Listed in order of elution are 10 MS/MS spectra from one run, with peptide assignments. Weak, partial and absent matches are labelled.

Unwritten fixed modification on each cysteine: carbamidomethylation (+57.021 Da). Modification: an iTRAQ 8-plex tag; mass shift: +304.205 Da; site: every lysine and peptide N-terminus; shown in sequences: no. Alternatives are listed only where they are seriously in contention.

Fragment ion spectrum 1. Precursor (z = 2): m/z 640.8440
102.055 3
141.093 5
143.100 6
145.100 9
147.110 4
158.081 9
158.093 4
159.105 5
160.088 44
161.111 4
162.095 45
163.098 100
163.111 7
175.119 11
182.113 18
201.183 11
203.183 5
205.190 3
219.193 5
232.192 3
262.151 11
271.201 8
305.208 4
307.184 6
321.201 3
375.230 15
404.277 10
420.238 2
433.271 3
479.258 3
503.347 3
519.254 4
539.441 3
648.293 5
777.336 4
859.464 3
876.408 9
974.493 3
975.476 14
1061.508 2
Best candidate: VVEEQESR selected as M+1 (confidence 0.90)
Neutral mass: 1279.673 Da (M+1 peak)
Assignments:
- 175.119: y1
- 262.151: y2
- 519.254: y4
- 648.293: y5
- 777.336: y6
- 876.408: y7
- 404.277: b1
- 503.347: b2
- 158.093: y1-NH3
- 102.055: immonium E

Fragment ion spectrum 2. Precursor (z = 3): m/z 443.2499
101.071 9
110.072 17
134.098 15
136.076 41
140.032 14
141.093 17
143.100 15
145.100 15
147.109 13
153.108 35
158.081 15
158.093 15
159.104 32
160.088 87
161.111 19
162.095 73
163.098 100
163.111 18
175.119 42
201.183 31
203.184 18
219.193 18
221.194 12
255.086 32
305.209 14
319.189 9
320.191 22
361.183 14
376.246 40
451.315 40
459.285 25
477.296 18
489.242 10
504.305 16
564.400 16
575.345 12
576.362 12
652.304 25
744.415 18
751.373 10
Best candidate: ATVVYQGER selected as M+1 (confidence 0.99)
Neutral mass: 1326.728 Da (M+1 peak)
Assignments:
- 175.119: y1
- 361.183: y3
- 489.242: y4
- 652.304: y5
- 751.373: y6
- 376.246: b1
- 477.296: b2
- 576.362: b3
- 158.093: y1-NH3
- 459.285: b2-H2O
- 101.071: immonium Q
- 136.076: immonium Y

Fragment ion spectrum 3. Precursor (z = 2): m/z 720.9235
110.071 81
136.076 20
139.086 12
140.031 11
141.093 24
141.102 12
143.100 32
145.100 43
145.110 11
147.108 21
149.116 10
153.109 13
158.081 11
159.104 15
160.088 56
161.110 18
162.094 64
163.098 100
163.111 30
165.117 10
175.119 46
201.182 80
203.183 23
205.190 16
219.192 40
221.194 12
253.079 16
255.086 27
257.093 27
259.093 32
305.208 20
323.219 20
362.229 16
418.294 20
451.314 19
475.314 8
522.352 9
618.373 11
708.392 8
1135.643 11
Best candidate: LAEYHAK selected as M+1 (confidence 0.35)
Neutral mass: 1439.832 Da (M+1 peak)
Assignments:
- 451.314: y1
- 522.352: y2
- 418.294: b1
- 618.373: b3
- 110.071: immonium H
- 136.076: immonium Y

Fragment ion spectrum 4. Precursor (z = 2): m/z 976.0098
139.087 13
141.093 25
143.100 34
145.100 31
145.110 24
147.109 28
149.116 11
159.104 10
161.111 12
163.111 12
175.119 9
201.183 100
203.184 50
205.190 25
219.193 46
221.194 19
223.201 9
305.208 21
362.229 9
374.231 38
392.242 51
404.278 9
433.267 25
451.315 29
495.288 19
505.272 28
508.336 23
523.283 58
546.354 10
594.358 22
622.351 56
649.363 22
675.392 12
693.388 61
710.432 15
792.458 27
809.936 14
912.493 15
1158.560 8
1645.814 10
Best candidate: SMVAVMDSDTTGK selected as M+1 (confidence 0.99)
Neutral mass: 1950.005 Da (M+1 peak)
Assignments:
- 451.315: y1
- 508.336: y2
- 710.432: y4
- 912.493: y6
- 1158.560: y8
- 392.242: b1
- 523.283: b2
- 622.351: b3
- 693.388: b4
- 792.458: b5
- 505.272: b2-H2O
- 495.288: a2
- 594.358: a3

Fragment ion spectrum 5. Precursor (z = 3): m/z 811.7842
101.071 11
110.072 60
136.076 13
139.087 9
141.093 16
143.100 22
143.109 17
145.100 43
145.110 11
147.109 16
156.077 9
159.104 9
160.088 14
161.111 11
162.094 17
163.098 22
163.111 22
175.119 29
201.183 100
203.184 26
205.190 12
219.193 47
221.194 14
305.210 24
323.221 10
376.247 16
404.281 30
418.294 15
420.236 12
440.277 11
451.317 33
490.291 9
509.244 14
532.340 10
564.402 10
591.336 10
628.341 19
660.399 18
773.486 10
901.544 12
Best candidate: VQQLQISVDQHGDN[Deamidated]LK selected as M+2 (confidence 0.40); or VQQLQISVDQ[Deamidated]HGDNLK selected as M+2 (confidence 0.25); or VQQLQISVDQHGDNLK selected as M+3 (confidence 0.10)
Neutral mass: 2432.331 Da (M+2 peak)
Assignments, assuming the first:
- 451.317: y1
- 564.402: y2
- 404.281: b1
- 532.340: b2
- 660.399: b3
- 773.486: b4
- 901.544: b5
- 101.071: immonium Q
- 110.072: immonium H
- 305.210: whole tag

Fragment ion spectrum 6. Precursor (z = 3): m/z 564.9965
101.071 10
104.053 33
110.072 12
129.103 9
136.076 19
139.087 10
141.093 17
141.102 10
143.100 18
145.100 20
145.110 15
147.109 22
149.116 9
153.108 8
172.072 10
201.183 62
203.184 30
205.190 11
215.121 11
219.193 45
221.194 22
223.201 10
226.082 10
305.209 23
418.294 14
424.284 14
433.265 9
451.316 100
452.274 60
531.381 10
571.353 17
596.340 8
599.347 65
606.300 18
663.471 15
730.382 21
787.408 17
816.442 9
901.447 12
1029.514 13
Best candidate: FFMGNQVLK selected as M+1 (confidence 0.99)
Neutral mass: 1691.968 Da (M+1 peak)
Assignments:
- 451.316: y1
- 663.471: y3
- 452.274: b1
- 599.347: b2
- 730.382: b3
- 787.408: b4
- 901.447: b5
- 1029.514: b6
- 424.284: a1
- 571.353: a2
- 172.072: internal GN
- 101.071: immonium Q
- 104.053: immonium M
- 305.209: whole tag

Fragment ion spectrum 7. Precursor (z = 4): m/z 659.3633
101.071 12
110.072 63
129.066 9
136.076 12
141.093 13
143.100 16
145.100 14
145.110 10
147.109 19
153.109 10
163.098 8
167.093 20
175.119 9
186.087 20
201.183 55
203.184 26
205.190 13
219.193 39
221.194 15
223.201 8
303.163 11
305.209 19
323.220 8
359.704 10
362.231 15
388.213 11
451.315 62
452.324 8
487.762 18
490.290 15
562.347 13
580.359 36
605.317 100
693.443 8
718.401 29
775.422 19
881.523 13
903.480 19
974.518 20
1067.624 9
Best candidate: GQDLGQAVLDAGHSVSTLEK selected as M+1 (confidence 0.99)
Neutral mass: 2633.424 Da (M+1 peak)
Assignments:
- 451.315: y1
- 580.359: y2
- 693.443: y3
- 881.523: y5
- 1067.624: y7
- 362.231: b1
- 490.290: b2
- 605.317: b3
- 718.401: b4
- 775.422: b5
- 903.480: b6
- 974.518: b7
- 562.347: y2-H2O
- 129.066: internal AG
- 186.087: internal GQ
- 101.071: immonium Q
- 110.072: immonium H
- 305.209: whole tag

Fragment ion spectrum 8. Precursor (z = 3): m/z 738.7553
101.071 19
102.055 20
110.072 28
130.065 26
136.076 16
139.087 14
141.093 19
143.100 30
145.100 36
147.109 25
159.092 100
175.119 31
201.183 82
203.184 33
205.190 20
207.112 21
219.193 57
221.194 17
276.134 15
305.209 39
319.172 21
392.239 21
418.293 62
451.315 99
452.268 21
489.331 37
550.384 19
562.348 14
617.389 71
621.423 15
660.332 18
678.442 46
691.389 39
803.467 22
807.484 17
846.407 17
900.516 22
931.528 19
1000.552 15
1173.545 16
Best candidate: IAQWQSFQLEGGLK selected as M+1 (confidence 0.98)
Neutral mass: 2213.244 Da (M+1 peak)
Assignments:
- 451.315: y1
- 621.423: y3
- 678.442: y4
- 807.484: y5
- 418.293: b1
- 489.331: b2
- 617.389: b3
- 803.467: b4
- 931.528: b5
- 1000.552: b6-H2O
- 276.134: internal FQ
- 101.071: immonium Q
- 102.055: immonium E
- 159.092: immonium W
- 305.209: whole tag

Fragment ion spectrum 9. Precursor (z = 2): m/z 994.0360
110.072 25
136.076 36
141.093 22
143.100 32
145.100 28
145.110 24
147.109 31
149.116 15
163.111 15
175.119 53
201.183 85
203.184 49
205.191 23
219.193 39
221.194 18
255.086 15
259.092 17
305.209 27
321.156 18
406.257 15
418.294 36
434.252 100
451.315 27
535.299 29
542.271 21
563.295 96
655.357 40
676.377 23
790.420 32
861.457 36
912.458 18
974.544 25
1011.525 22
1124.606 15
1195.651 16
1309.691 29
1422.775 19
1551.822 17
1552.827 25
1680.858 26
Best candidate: EEINALVQELGFYR selected as M+2 (confidence 0.99)
Neutral mass: 1986.057 Da (M+2 peak)
Assignments:
- 175.119: y1
- 542.271: y4
- 655.357: y5
- 912.458: y7
- 1011.525: y8
- 1124.606: y9
- 1195.651: y10
- 1309.691: y11
- 1422.775: y12
- 1551.822: y13
- 434.252: b1
- 563.295: b2
- 676.377: b3
- 790.420: b4
- 861.457: b5
- 974.544: b6
- 321.156: y2-NH3
- 406.257: a1
- 535.299: a2
- 136.076: immonium Y
- 1552.827: y13 M+1

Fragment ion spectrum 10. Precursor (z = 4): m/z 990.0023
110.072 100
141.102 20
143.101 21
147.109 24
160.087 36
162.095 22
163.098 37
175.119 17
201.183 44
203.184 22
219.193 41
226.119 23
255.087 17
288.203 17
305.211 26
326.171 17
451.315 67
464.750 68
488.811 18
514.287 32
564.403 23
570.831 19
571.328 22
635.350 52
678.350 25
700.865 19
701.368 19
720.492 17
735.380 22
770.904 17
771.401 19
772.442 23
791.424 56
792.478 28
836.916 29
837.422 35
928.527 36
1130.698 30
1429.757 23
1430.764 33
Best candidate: GMNALHVLEMSANPLDNNGIEPGAFEGVTVFHIR selected as M+3 (confidence 0.35); or GMNALHVLEMSANPLDNN[Deamidated]GIEPGAFEGVTVFHIR selected as M+2 (confidence 0.30); or GMNALHVLEMSAN[Deamidated]PLDNNGIEPGAFEGVTVFHIR selected as M+2 (confidence 0.15); or GMNALHVLEMSANPLDN[Deamidated]NGIEPGAFEGVTVFHIR selected as M+2 (confidence 0.05)
Neutral mass: 3955.980 Da (M+3 peak)
Assignments, assuming the first:
- 175.119: y1
- 288.203: y2
- 772.442: y6
- 928.527: y8
- 1429.757: y13
- 678.350: b4
- 791.424: b5
- 464.750: b6^2
- 514.287: b7^2
- 570.831: b8^2
- 635.350: b9^2
- 700.865: b10^2
- 836.916: b13^2
- 735.380: b11-H2O^2
- 770.904: b12-H2O^2
- 771.401: b12-NH3^2
- 226.119: internal PGA
- 326.171: internal PLD
- 110.072: immonium H
- 305.211: whole tag
- 571.328: b8^2 M+1
- 701.368: b10^2 M+1
- 837.422: b13^2 M+1
- 1430.764: y13 M+1

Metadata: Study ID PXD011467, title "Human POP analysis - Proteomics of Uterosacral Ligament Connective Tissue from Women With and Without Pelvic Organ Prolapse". Taxonomy: Homo sapiens. Conditions of this sample: material: uterosacral ligament connective tissue. Proteins were proteolysed with trypsin. Source instrument: Q Exactive.